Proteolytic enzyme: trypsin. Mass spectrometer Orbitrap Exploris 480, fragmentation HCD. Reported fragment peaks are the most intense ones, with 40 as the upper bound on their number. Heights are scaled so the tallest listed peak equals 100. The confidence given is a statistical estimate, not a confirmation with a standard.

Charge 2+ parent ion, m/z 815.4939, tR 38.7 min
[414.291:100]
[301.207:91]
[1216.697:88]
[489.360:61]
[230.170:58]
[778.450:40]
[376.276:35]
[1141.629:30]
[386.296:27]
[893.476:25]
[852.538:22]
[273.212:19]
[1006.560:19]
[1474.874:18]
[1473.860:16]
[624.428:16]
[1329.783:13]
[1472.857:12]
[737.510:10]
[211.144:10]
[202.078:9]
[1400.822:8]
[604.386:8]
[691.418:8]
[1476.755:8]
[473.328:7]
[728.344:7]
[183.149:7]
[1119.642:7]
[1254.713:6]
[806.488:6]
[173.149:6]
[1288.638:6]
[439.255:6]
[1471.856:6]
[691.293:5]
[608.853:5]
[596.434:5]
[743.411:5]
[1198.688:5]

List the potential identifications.
[TMT6plex]-ALPLLDSSDIK[TMT6plex]
Reliability: secure, 99%

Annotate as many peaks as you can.
y_1 +K[TMT6plex] 376.276
y_2 +I 489.360
y_3 +D 604.386
y_4 +S 691.418
y_5 +S 778.450
y_6 +D 893.476
y_7 +L 1006.560
y_8 +L 1119.642
y_9 +P 1216.697
y_9++ 608.853
y_10 +L 1329.783
b_1 +[TMT6plex]-A 301.207
b_2 +L 414.291
b_4 +PL 624.428
b_5 +L 737.510
b_6 +D 852.538
b_9 +SSD 1141.629
b_10 +I 1254.713
y_9-H2O 1198.688
a_1 273.212
a_2 386.296
a_4 596.434
parent-H2O++ 806.488
internal LP-CO 183.149
internal LP 211.144
internal PLLD 439.255
tag ion 230.170